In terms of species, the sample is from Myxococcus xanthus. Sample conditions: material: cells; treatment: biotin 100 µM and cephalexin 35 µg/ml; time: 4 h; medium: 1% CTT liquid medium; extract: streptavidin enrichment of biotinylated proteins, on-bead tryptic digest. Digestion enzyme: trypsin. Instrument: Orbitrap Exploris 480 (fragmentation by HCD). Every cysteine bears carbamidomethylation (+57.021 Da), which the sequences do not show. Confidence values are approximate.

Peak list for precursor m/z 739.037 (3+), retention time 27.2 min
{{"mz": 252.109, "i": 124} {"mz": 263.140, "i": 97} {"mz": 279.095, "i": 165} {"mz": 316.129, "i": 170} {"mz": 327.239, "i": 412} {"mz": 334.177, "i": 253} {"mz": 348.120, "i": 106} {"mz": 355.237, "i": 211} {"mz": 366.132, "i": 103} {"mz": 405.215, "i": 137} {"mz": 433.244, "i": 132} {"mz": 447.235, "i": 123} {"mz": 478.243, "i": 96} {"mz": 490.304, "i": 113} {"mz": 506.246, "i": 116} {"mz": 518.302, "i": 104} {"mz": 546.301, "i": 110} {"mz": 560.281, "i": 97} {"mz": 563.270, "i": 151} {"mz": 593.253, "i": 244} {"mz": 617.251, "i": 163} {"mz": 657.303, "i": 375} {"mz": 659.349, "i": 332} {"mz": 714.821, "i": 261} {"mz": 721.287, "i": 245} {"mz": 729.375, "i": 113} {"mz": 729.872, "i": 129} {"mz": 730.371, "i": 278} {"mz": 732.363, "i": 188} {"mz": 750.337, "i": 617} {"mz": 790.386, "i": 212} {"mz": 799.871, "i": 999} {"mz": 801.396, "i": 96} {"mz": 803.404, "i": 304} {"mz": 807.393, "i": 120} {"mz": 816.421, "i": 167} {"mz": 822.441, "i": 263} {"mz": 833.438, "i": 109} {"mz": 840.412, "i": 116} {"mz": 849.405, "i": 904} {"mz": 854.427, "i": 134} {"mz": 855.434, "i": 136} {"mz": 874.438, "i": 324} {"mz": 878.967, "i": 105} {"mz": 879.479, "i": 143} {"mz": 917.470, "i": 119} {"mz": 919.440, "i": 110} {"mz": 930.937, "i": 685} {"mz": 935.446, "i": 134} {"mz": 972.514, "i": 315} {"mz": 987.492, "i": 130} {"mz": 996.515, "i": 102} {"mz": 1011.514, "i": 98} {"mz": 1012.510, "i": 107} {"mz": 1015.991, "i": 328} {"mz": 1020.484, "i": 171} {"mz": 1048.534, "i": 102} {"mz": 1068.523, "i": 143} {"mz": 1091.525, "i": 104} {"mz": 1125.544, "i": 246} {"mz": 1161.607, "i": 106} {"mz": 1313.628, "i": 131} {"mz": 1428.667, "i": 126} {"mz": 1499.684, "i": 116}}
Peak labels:
- y4+, 447.235
- y5+ +V, 546.301
- y7+ +GE, 732.363
- y8+ +A, 803.404
- y9+ +A, 874.438
- y10+ +H, 1011.514
- y10++, 506.246
- y11+ +G, 1068.523
- y12+ +G, 1125.544
- y12++, 563.270
- y14++ +GM, 657.303
- y15++ +D, 714.821
- y16+ +A, 1499.684
- y16++, 750.337
- y17++ +V, 799.871
- y18++ +V, 849.405
- y19++ +Y, 930.937
- y20++ +L, 987.492
- y21++ +G, 1015.991
- b4+, 355.237
- b5+ +Y, 518.302
- y18-H2O++, 840.412
- a4+, 327.239
- a5+, 490.304
- GGH internal, 252.109
- YV internal, 263.140
- GLY internal, 334.177
- GLYV internal, 433.244
- y10+ isotope, 1012.510
Peptide matches:
#1 ALGLYVVADGMGGHAAGEVASNR [99%]
PTMs: none
Elemental formula: C94H151N29O31S
Theoretical neutral mass: 2214.0852 Da
Cleavages seen: 16 of 22
Measured neutral mass: 2214.089 Da